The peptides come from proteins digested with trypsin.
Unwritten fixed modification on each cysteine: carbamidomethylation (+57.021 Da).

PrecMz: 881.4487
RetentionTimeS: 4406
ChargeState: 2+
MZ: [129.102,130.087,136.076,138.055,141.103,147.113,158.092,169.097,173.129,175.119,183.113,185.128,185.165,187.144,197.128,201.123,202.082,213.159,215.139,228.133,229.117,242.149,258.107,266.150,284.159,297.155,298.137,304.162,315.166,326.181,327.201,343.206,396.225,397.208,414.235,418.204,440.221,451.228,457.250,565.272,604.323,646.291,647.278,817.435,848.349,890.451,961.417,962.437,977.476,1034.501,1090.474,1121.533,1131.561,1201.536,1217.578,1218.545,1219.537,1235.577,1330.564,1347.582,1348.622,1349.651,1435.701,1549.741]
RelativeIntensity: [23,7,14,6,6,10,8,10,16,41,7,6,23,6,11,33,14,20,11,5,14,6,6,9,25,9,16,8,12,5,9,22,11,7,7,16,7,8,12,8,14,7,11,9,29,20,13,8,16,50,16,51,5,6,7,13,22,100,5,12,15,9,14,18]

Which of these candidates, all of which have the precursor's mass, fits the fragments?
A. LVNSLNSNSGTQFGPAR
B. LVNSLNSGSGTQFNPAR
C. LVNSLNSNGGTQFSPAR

Best fit: B
A count of matched b and y ions gives 10 for A, 14 for B and 10 for C.

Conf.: near certain
Labelled peaks: 1235.577 is y12; 1121.533 is y11; 1034.501 is y10; 175.119 is y1; 201.123 is int SL; 185.165 is a2; 343.206 is y3; 213.159 is b2; 890.451 is y8; 1549.741 is y15; 173.129 is int SL-CO; 977.476 is y9; 202.082 is int NS; 1435.701 is y14; 604.323 is y5; 1218.545 is y12-NH3; 457.250 is y4; 315.166 is int NSL; 396.225 is b4-H2O; 169.097 is int PA; 327.201 is b3; 297.155 is int NSL-H2O; 158.092 is y1-NH3; 440.221 is y4-NH3; 397.208 is b4-NH3; 1217.578 is y12-H2O; 183.113 is int SL-H2O; 414.235 is b4; 141.103 is int PA-CO; 326.181 is y3-NH3; 228.133 is int LN